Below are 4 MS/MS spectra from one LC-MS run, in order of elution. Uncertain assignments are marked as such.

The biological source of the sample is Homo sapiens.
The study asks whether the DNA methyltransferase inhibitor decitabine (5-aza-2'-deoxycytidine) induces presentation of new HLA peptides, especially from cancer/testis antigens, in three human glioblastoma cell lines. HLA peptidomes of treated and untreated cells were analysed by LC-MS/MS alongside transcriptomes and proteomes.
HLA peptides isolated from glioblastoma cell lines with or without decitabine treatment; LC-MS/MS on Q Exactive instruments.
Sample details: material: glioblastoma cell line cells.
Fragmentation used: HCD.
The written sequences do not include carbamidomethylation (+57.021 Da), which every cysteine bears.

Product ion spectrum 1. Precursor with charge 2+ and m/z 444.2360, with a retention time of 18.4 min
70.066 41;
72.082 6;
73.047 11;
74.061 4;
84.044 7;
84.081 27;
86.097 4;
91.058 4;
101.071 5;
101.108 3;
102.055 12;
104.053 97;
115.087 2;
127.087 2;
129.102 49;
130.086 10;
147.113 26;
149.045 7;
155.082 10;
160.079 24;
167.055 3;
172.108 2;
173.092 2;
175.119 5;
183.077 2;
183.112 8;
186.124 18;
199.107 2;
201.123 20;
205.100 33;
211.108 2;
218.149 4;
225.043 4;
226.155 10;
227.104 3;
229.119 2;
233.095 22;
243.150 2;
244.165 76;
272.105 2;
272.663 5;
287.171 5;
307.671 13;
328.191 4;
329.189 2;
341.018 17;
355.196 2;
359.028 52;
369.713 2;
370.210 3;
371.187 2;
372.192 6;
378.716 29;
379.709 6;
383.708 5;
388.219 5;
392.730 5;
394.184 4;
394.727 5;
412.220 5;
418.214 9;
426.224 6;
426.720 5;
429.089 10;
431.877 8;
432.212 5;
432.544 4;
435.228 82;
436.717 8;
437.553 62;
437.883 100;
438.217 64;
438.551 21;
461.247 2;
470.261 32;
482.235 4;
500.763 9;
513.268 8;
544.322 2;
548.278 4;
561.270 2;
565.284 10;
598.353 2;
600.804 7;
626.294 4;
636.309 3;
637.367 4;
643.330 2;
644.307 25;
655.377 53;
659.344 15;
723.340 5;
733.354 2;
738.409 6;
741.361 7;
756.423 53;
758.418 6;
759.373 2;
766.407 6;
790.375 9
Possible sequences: {"MTGKPEPK": 0.99}
Source protein: 5'-nucleotidase domain-containing protein 1 (NT5DC1, Q5TFE4)
Residues the ladder does not order: P5-E6
Identified fragments:
  104.053 immonium M
  435.228 precursor-H2O++
  244.165 y2
  655.377 y6
  756.423 y7
  129.102 y1-H2O
  70.066 immonium P
  205.100 a2
  470.261 y4
  378.716 y7++
  84.081 immonium K-NH3
  147.113 y1
  644.307 b6
  233.095 b2
  186.124 GK internal
  102.055 immonium E
  130.086 y1-NH3
  226.155 y2-H2O
  418.214 b4
  741.361 b7
  84.044 immonium E-H2O
  738.409 y7-H2O
  412.220 GKPE internal
  287.171 TGK internal
  328.191 y6++
  626.294 b6-H2O
  74.061 immonium T
  637.367 y6-H2O
  101.108 immonium K
  227.104 PE internal
  355.196 y3-H2O
  598.353 y5
  369.713 y7-H2O++
  272.105 b3-H2O
  371.187 b7++
  199.107 PE-CO internal

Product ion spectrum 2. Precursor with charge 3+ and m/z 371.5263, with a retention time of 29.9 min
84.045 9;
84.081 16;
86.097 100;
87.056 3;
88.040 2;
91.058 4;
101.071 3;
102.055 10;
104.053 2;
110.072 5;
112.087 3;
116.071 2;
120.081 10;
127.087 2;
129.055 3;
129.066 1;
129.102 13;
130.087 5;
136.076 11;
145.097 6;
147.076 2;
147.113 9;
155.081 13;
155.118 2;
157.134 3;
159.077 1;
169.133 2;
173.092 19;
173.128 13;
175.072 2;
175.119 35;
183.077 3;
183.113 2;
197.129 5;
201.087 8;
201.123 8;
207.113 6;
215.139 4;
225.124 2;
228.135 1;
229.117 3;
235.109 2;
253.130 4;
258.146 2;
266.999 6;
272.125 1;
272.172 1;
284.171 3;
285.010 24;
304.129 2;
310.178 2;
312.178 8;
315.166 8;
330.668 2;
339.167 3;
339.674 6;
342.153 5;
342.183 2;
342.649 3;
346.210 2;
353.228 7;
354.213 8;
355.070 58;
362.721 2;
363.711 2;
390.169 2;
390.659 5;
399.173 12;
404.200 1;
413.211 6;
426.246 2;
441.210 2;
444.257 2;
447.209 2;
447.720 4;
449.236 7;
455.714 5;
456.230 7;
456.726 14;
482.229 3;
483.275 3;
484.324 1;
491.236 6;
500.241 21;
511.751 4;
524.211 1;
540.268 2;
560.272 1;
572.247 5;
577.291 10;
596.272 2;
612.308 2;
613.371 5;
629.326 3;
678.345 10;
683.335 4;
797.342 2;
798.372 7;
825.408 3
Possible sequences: {"LSSFTQHHR": 0.99}
Source protein: Nuclear factor 1 C-type (NFIC, P08651)
Residues the ladder does not order: none
Identified fragments:
  86.097 immonium L/I
  175.119 y1
  500.241 y8++
  456.726 y7++
  173.128 a2
  678.345 y5
  577.291 y4
  120.081 immonium F
  84.045 immonium Q-NH3
  201.123 b2
  312.178 y2
  449.236 y3
  413.211 y6++
  491.236 y8-H2O++
  207.113 SF-CO internal
  339.674 y5++
  110.072 immonium H
  447.720 y7-H2O++
  101.071 immonium Q
  112.087 immonium R-NH3
  825.408 y6
  183.113 b2-H2O
  175.072 SS internal
  147.076 SS-CO internal
  225.124 y3++
  235.109 SF internal
  330.668 y5-H2O++
  560.272 y4-NH3
  404.200 y6-H2O++

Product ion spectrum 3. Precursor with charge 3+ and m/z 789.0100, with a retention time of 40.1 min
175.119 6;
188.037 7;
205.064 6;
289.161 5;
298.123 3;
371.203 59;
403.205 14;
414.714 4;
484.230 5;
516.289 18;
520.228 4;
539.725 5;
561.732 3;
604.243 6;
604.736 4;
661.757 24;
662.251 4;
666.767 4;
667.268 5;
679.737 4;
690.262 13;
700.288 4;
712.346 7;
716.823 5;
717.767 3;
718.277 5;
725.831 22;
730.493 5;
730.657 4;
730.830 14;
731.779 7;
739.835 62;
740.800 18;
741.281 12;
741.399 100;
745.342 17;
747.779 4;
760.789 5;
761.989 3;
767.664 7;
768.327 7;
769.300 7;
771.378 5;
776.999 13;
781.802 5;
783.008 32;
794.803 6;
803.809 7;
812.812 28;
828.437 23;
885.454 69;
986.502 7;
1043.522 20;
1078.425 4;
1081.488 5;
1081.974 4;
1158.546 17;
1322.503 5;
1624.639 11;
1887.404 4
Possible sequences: {"GM(+15.99)KDDKEEEEDGTGSPQLNNR": 0.99}
Source protein: Beta-arrestin-1 (ARRB1, P49407)
Residues the ladder does not order: G1-M2, K3-E9, P16-Q17
Identified fragments:
  741.399 y6
  885.454 y8
  371.203 y6++
  783.008 precursor-H2O+++
  812.812 b15++
  661.757 b11++
  828.437 y7
  1043.522 y10
  516.289 y4
  1158.546 y11
  403.205 y3
  690.262 b12++
  1624.639 b15
  769.300 b14++
  803.809 b15-H2O++
  986.502 y9
  731.779 b13-H2O++
  205.064 b2
  604.243 b10++
  175.119 y1
  289.161 y2
  539.725 b9++
  760.789 b14-NH3++
  1322.503 b11
  1078.425 b9
  414.714 y7++

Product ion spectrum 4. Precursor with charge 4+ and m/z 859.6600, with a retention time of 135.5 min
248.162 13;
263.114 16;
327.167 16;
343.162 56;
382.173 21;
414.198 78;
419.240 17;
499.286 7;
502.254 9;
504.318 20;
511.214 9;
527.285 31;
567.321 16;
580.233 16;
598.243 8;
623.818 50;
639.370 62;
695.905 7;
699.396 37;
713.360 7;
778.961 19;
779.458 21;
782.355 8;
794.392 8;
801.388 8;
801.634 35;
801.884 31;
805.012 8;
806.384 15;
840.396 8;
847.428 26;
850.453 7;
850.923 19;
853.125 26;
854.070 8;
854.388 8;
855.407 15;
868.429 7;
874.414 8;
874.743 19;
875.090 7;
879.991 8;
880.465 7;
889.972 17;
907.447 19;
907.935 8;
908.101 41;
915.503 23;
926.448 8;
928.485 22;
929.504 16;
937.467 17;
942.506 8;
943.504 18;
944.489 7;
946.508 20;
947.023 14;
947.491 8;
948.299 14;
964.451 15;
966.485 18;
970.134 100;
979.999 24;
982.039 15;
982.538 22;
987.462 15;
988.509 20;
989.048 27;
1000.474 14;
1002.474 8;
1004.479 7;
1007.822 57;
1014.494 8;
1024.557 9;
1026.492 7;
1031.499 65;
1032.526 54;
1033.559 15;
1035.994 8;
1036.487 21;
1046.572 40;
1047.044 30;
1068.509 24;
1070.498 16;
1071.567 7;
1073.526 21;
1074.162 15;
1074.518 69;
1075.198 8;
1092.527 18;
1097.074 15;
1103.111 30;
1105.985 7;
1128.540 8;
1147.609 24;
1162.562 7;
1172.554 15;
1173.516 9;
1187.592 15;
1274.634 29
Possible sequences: {"DVQALWTN(+0.98)DHALAWHLSDDFREDPVAWAR": 0.80, "DVQALWTNDHALAWHLSDDFREDPVAWAR at M+1": 0.10}
A deamidated peptide is hard to tell from a heavier isotope of the unmodified one.
Source protein: Sushi domain-containing protein 2 (SUSD2, Q9UGT4)
Identified fragments (first sequence):
  414.198 b4
  1074.518 y27+++
  343.162 b3
  623.818 y10++
  699.396 y6
  527.285 b5
  874.743 b22+++
  907.447 y15++
  1092.527 y18++
  1187.592 y20-H2O++
  855.407 precursor-NH3++++
  1000.474 y16++
  926.448 y8-NH3
  782.355 y13++
  1035.994 y17++
  499.286 a5
  713.360 b6